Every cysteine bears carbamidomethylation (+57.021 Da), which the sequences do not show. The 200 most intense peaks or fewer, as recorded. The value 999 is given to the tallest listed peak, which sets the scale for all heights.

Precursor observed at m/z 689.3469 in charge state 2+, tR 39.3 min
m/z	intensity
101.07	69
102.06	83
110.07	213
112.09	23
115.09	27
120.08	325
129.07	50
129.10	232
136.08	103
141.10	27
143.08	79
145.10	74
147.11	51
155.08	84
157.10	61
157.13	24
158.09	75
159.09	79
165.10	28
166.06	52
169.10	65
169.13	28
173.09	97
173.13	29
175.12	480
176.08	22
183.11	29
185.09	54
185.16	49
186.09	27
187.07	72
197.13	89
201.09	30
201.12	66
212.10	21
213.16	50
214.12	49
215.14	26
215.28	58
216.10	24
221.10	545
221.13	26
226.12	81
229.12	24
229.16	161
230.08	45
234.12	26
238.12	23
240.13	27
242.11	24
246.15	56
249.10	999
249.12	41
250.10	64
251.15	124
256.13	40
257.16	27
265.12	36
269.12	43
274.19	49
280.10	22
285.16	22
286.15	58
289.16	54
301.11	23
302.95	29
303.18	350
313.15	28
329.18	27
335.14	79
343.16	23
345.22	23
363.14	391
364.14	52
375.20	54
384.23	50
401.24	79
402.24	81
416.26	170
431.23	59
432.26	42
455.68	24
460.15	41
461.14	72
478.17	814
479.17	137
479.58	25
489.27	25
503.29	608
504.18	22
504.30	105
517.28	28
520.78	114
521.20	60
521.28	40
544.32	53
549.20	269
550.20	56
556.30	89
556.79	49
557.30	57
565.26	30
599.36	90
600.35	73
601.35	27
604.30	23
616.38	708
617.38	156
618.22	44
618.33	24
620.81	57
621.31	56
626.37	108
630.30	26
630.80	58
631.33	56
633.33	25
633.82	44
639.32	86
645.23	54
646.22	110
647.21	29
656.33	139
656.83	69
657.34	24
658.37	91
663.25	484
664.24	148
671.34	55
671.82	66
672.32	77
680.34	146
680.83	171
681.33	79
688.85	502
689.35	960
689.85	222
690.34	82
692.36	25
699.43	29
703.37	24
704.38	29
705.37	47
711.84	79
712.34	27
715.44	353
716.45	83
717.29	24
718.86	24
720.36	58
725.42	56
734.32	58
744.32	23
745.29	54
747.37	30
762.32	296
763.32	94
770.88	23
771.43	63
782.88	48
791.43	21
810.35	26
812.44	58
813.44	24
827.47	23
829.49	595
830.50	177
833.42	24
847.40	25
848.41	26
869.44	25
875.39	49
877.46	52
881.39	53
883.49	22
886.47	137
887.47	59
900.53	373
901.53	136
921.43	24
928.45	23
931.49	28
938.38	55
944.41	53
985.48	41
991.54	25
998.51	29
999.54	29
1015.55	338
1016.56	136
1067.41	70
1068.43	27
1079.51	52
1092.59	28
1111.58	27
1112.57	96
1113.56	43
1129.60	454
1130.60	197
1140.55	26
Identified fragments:
  175.12 y1
  246.15 y2
  303.18 y3
  416.26 y4
  503.29 y5
  616.38 y6
  715.44 y7
  829.49 y8
  900.53 y9
  1015.55 y10
  1129.60 y11
  249.10 b2
  363.14 b3
  478.17 b4
  549.20 b5
  663.25 b6
  762.32 b7
  158.09 y1-NH3
  286.15 y3-NH3
  599.36 y6-NH3
  883.49 y9-NH3
  1111.58 y11-H2O
  1112.57 y11-NH3
  556.30 y11-H2O(2+)
  556.79 y11-NH3(2+)
  461.14 b4-NH3
  646.22 b6-NH3
  745.29 b7-NH3
  221.10 a2
  335.14 a3
  680.34 precursor-H2O(2+)
  680.83 precursor-NH3(2+)
  689.35 precursor(2+)
  129.07 int(GA)
  173.13 int(LS-CO)
  183.11 int(LS-H2O)
  185.16 int(VL-CO)
  186.09 int(AN)
  187.07 int(DA)
  201.12 int(LS)
  213.16 int(VL)
  214.12 int(NV)
  230.08 int(ND)
  285.16 int(ANV)
  301.11 int(NDA)
  329.18 int(SLGA)
  101.07 immonium Q
  110.07 immonium H
  112.09 immonium R-NH3
  250.10 b2 iso1
  479.17 b4 iso1
  504.30 y5 iso1
  617.38 y6 iso1
  716.45 y7 iso1
  763.32 b7 iso1
  830.50 y8 iso1
  901.53 y9 iso1
  1016.56 y10 iso1
  1113.56 y11-NH3 iso1
  1130.60 y11 iso1
Putative peptide: [-17.0265]-QHNDANVLSLGAR
Certainty: 0.99
Modified residues: cyclisation to pyroglutamate on the N-terminus | Elemental formula: C57H92N20O20 | Backbone bonds with an ion: 11 of 12 | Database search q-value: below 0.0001 | Protein's organism: Frankia alni | Residues the ladder does not order: Q1-H2

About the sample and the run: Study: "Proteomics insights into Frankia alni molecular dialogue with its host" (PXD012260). Origin (species): Frankia alni ACN14a. Experimental condition: strain: ACN14a. Protease used: trypsin. Which instrument? Q Exactive.